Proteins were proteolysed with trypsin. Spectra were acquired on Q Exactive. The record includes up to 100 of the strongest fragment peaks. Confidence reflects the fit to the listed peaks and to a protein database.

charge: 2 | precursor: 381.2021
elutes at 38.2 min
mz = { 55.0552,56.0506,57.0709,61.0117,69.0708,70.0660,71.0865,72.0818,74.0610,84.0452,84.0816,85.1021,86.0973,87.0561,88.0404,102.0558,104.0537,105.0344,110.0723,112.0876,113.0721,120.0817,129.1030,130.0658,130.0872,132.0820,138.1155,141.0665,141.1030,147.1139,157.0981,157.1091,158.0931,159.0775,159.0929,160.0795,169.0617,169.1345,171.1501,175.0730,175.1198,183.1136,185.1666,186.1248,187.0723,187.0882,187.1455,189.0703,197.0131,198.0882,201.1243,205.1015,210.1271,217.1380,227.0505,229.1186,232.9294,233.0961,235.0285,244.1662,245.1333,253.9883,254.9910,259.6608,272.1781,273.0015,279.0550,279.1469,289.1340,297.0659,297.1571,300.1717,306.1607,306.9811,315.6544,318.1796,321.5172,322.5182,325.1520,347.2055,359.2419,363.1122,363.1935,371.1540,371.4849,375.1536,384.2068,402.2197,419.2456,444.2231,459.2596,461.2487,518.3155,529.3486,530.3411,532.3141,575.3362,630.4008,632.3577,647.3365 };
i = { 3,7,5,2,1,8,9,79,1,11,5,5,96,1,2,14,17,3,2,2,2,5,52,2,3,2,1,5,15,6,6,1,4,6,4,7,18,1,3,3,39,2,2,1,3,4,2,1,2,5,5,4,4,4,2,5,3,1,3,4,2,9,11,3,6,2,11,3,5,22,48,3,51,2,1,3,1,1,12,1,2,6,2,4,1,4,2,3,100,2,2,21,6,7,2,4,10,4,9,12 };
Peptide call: EGGVLMR
Estimated confidence: almost certain
Molecular formula: C31H56N10O10S
Theoretical neutral mass: 760.3902 Da
Matched intensity: 60%
Bonds covered: 6 of 6
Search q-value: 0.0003
Neutral mass: 760.390 Da
Order not fixed by the main ion series: none
Fragment annotation:
ion	m/z
imm(V)	72.0818
imm(E-18)	84.0452
imm(L/I)	86.0973
a1	102.0558
imm(M)	104.0537
imm(R-17)	112.0876
GV-28 internal	129.1030
GV internal	157.0981
y1-18	157.1091
y1-17	158.0931
a2	159.0775
b2-18	169.0617
y1	175.1198
b2	187.0723
LM-28 internal	217.1380
LM internal	245.1333
y4^2	259.6608
y2-17	289.1340
y2	306.1607
b4-18	325.1520
y3-17	402.2197
y3	419.2456
y4	518.3155
y5	575.3362
y6	632.3577